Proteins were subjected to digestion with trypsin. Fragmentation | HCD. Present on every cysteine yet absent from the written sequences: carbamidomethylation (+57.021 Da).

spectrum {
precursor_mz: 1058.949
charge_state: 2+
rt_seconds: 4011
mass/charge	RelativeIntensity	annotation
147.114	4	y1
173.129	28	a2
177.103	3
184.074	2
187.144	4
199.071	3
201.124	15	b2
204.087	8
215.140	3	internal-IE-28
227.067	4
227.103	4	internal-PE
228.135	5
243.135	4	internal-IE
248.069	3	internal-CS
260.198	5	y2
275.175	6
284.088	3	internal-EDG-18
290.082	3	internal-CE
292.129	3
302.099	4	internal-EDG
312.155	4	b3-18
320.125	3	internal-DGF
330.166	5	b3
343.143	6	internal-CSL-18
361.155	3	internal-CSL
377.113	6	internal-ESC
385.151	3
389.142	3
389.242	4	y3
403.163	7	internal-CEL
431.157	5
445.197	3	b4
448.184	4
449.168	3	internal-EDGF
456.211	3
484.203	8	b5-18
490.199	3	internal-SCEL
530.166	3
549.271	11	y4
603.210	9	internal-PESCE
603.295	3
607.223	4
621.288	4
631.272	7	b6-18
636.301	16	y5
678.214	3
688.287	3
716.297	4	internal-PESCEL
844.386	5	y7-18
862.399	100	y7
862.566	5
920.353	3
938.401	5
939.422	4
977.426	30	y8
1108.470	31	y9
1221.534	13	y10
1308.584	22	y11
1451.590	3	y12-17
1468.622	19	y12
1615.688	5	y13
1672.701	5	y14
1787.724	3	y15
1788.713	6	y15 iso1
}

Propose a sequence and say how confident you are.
{"SIEDGFCSLMDPESCELK": "99%"}

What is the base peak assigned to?
Identity of m/z 862.399: y7 - the last 7 residues (PESCELK), charge 1+.

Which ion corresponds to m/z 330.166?
m/z 330.166: b3, the first 3 residues (SIE), charge 1+.